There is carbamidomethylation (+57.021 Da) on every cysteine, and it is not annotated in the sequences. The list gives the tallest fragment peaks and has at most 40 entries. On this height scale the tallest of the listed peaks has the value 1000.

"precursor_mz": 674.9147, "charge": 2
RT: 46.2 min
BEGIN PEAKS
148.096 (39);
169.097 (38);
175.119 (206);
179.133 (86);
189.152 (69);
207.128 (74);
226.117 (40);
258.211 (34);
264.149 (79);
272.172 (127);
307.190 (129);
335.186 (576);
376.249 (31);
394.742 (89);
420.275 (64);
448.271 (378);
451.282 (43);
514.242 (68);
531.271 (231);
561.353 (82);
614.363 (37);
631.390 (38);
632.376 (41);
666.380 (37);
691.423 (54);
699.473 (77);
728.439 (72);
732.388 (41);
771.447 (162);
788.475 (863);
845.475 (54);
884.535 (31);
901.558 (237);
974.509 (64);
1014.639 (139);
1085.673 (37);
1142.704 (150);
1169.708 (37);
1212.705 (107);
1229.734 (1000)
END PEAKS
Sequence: [Dimethyl:2H(4)]-SSGALLPK[Dimethyl:2H(4)]PQMR (90%)
Mods: a deuterated dimethyl label on the N-terminus and a deuterated dimethyl label on K8
Formula: C59H97[2H]8N17O16S
Share of listed intensity explained: 87%
Cleavages seen: 9 of 11
Protein's organism: Mus musculus
Order not fixed by the main ion series: P9-M11
What each peak is:
y1: 175.119
a2: 179.133
b2: 207.128
int PQ: 226.117
int PK[Dimethyl:2H(4)]: 258.211
b3: 264.149
a4: 307.190
b4: 335.186
y6^2+: 394.742
a5: 420.275
b5: 448.271
y7^2+: 451.282
y4-17: 514.242
y4: 531.271
b6: 561.353
int PK[Dimethyl:2H(4)]PQM: 614.363
y5: 691.423
y6-17: 771.447
y6: 788.475
y7-17: 884.535
y7: 901.558
y8: 1014.639
y9: 1085.673
y10: 1142.704
y11-17: 1212.705
y11: 1229.734

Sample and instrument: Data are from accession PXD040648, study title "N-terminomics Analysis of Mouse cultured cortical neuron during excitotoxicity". Material from Mus musculus was analysed. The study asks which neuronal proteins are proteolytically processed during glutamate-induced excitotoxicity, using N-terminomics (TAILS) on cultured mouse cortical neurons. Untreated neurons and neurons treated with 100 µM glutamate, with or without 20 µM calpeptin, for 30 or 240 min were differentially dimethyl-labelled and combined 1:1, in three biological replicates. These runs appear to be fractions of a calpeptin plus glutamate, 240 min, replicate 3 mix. Sample conditions: strain: C57BL/6; material: primary cortical neurons (embryonic, 7 days in vitro); medium: neurobasal medium with B27; extract: N-terminal peptide enrichment (TAILS); fraction: fraction 2. The enzyme used for digestion was trypsin. Instrument: LTQ Orbitrap, HCD.